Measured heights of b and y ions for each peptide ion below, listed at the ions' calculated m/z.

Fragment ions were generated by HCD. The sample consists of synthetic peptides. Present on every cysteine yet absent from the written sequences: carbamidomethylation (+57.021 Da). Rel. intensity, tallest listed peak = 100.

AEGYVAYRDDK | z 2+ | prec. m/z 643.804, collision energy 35
147.113;28 <y1>|201.087;61 <b2>|258.108;64 <b3>|262.140;30 <y2>|421.172;14 <b4>|515.254;84 <y8++>|533.268;13 <y4>|543.764;34 <y9++>|608.286;15 <y10++>|696.331;43 <y5>|
767.368;100 <y6>|866.437;77 <y7>|1025.469;22 <b9>|1029.500;13 <y8>|1086.521;61 <y9>

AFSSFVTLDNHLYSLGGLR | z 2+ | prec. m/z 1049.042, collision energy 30
175.119;19 <y1>|219.113;38 <b2>|306.145;16 <b3>|345.224;10 <y3>|393.177;14 <b4>|402.246;36 <y4>|508.288;3 <y9++>|515.330;17 <y5>|540.245;18 <b5>|565.309;5 <y10++>|
602.362;56 <y6>|622.823;4 <y11++>|639.314;12 <b6>|679.365;8 <y12++>|729.889;40 <y13++>|740.361;5 <b7>|765.425;70 <y7>|779.423;26 <y14++>|852.957;17 <y15++>|853.445;21 <b8>|
878.509;50 <y8>|896.473;10 <y16++>|939.989;19 <y17++>|1015.568;47 <y9>|1129.611;67 <y10>|1219.574;10 <b11>|1244.638;82 <y11>|1332.658;11 <b12>|1357.722;49 <y12>|1458.770;100 <y13>|
1495.722;5 <b13>|1557.838;31 <y14>

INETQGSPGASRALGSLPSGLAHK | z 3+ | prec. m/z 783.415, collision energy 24
147.113;2 <y1>|228.134;32 <b2>|284.172;4 <y2>|355.203;6 <y7++>|355.209;6 <y3>|357.177;26 <b3>|458.225;14 <b4>|525.314;1 <y5>|586.283;14 <b5>|635.313;4 <b13++>|
643.305;3 <b6>|653.883;2 <y13++>|691.855;6 <b14++>|697.399;6 <y14++>|709.399;35 <y7>|720.365;2 <b15++>|730.337;11 <b7>|732.918;3 <y15++>|763.882;2 <b16++>|809.955;100 <y17++>|
820.424;7 <b17++>|822.483;2 <y8>|853.471;23 <y18++>|881.982;100 <y19++>|884.411;1 <b9>|946.011;47 <y20++>|966.537;12 <y10>|996.535;56 <y21++>|997.519;33 <b21++>|1042.480;1 <b11>|
1061.056;44 <y22++>|1079.621;2 <y11>|1101.567;1 <b23++>|1118.078;8 <y23++>|1150.658;1 <y12>

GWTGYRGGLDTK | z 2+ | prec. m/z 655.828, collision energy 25
147.113;11 <y1>|244.108;14 <b2>|248.160;88 <y2>|345.156;3 <b3>|363.187;3 <y3>|483.754;3 <y9++>|534.278;16 <y10++>|582.775;2 <b11++>|590.314;2 <y6>|627.317;9 <y11++>|
721.342;4 <b6>|746.416;2 <y7>|909.479;2 <y8>|948.469;6 <b9>|966.500;6 <y9>|1063.496;100 <b10>|1067.548;13 <y10>|1164.543;11 <b11>